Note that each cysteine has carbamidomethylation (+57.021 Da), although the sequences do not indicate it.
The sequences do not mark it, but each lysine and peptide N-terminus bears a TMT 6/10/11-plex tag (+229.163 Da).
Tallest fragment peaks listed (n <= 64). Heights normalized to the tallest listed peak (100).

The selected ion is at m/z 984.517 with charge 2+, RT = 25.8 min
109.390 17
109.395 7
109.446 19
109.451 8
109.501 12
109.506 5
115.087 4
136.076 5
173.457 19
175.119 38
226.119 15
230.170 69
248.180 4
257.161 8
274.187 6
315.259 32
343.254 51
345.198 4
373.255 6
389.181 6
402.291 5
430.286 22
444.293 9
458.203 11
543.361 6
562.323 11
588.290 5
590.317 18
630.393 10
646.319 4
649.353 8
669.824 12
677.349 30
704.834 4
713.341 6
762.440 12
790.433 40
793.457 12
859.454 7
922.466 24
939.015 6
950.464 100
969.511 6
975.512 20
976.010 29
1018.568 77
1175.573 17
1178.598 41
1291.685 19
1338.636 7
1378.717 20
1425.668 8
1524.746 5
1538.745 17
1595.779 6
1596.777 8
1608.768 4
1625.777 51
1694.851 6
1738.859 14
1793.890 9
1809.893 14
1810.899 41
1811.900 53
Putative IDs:
1) LSCSLCPQYSVAVVR (very strong, 99%)
Modified residues: only the fixed ones
Elemental formula: C82[13C]4H143N22[15N]O25S2
Theoretical neutral mass: 1967.0171 Da
Source protein: Radial spoke head protein 6 homolog A (RSPH6A, Q9H0K4)
Position in protein: 611-625
Organism: Homo sapiens
Measured neutral mass: 1967.019 Da
Order not shown by the fragments: P7-Q8
Fragment ions: 136.076: Imm-Y | 175.119: y(1)+ | 226.119: int PQ | 230.170: cleaved tag | 257.161: y(2)-NH3+ | 274.187: y(2)+ | 315.259: a(1)+ | 343.254: b(1)+ | 373.255: y(3)+ | 389.181: int PQY | 402.291: a(2)+ | 430.286: b(2)+ | 444.293: y(4)+ | 458.203: int SLCP | 543.361: y(5)+ | 562.323: a(3)+ | 590.317: b(3)+ | 630.393: y(6)+ | 646.319: int PQYSVA | 649.353: a(4)+ | 677.349: b(4)+ | 762.440: a(5)+ | 790.433: b(5)+ | 793.457: y(7)+ | 922.466: a(6)+ | 950.464: b(6)+ | 975.512: precursor-H2O++ | 976.010: precursor-NH3++ | 1018.568: y(9)+ | 1175.573: b(8)+ | 1178.598: y(10)+ | 1291.685: y(11)+ | 1338.636: b(9)+ | 1378.717: y(12)+ | 1425.668: b(10)+ | 1524.746: b(11)+ | 1538.745: y(13)+ | 1595.779: b(12)+ | 1596.777: b(12)+ isotope | 1625.777: y(14)+ | 1694.851: b(13)+

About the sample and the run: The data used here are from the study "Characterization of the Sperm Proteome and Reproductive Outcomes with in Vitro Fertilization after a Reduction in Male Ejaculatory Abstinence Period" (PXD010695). Sample origin: Homo sapiens. Sample conditions: material: sperm from semen; clinical group: normal. The digestion used trypsin. Instrument: Orbitrap Fusion (fragmentation by HCD).